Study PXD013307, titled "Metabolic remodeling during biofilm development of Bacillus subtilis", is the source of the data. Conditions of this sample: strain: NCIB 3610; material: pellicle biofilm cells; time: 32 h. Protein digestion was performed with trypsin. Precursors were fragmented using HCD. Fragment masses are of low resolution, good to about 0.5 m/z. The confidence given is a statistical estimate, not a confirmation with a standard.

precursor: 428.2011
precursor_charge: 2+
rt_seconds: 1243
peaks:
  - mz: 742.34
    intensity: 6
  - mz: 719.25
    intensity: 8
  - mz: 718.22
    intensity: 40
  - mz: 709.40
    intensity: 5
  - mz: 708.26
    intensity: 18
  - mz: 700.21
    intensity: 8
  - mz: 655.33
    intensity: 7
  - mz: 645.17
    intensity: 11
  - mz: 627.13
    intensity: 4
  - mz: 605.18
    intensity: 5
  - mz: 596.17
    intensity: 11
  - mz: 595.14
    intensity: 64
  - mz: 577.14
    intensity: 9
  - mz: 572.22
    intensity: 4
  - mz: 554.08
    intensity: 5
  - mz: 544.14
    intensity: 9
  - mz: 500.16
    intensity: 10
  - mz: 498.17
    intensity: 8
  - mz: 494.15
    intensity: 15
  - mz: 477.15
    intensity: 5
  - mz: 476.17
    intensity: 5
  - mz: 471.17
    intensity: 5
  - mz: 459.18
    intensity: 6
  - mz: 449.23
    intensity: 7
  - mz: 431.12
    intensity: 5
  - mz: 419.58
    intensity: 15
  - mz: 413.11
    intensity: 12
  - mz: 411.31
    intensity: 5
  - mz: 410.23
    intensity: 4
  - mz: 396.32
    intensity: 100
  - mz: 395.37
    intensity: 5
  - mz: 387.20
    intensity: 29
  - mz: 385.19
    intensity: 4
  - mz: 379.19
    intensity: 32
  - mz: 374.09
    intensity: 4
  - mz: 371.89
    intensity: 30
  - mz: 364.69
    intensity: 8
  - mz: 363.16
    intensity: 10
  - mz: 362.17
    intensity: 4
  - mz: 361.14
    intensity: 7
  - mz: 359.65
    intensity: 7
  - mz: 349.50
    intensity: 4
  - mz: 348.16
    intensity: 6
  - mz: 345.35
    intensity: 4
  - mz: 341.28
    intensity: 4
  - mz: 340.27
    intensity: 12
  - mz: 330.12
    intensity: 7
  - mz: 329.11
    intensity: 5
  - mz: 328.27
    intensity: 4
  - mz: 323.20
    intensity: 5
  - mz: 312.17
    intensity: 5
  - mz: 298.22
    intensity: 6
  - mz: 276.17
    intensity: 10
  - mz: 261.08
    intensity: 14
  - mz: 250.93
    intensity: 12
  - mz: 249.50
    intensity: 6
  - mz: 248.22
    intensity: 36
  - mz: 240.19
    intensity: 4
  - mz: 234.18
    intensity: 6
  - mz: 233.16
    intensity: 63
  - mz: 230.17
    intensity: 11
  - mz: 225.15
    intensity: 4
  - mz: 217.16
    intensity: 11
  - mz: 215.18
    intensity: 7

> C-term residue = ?
That is lysine (K).

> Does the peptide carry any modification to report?
Yes, oxidation on M1.

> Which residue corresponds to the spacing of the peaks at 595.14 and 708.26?
A residue mass of 113.08, that of leucine or isoleucine (L/I), matches the observed gap of 113.12.

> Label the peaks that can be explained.
y2	248.22
y3	379.19
y4	494.15
y5	595.14
y6	708.26
b2	261.08
y2-H2O	230.17
y3-H2O	361.14
y4-H2O	476.17
b4-H2O	459.18
a2	233.16
y5 iso1	596.17
y6 iso1	709.40

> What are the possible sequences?
M(ox)LTDMTK 99%

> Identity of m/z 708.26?
That peak, m/z 708.26, is y6: the last 6 residues (LTDMTK), charge 1+.

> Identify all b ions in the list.
b2.